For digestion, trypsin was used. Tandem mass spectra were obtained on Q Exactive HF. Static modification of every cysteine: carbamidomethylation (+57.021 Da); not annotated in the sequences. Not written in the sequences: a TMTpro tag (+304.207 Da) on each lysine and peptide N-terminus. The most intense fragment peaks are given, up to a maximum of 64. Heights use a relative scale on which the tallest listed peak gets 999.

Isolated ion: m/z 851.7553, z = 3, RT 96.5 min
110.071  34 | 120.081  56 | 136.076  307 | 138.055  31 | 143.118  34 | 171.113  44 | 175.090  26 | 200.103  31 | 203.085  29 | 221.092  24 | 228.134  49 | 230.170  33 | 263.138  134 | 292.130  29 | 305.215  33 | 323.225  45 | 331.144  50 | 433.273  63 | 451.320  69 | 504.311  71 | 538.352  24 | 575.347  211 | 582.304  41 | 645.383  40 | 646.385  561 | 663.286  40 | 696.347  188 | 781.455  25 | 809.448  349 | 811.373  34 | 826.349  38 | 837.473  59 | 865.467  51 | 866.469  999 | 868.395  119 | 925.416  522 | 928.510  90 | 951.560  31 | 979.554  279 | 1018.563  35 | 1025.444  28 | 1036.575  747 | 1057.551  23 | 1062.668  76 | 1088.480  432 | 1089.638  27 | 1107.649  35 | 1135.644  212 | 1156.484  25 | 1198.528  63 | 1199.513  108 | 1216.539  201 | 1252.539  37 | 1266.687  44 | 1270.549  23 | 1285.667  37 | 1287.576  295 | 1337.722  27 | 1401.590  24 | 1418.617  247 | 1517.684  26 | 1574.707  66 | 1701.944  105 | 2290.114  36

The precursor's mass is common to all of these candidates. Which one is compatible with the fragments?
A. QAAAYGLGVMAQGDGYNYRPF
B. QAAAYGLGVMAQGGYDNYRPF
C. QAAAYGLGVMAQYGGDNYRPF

The answer is C. Matched ions (b and y): 20 for A, 21 for B and 23 for C.

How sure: 99%
Identified fragments: imm(F) at 120.081, imm(Y) at 136.076, internal GL-CO at 143.118, internal GL at 171.113, internal MA-CO at 175.090, internal AQ at 200.103, internal MA at 203.085, internal YG at 221.092, internal GLG at 228.134, y2 at 263.138, internal QY at 292.130, intact tag at 305.215, internal MAQ at 331.144, b1 at 433.273, b2 at 504.311, b3 at 575.347, y4 at 582.304, b4 at 646.385, y5 at 696.347, a5 at 781.455, b5 at 809.448, y6 at 811.373, b6 at 866.469, y7 at 868.395, y8 at 925.416, a7 at 951.560, b7 at 979.554, b8-H2O at 1018.563, b8 at 1036.575, y9 at 1088.480, a9 at 1107.649, b9 at 1135.644, y10-H2O at 1198.528, y10-NH3 at 1199.513, y10 at 1216.539, b10 at 1266.687, y11-NH3 at 1270.549, y11 at 1287.576, b11 at 1337.722, y12-NH3 at 1401.590, y12 at 1418.617, y13 at 1517.684, y14 at 1574.707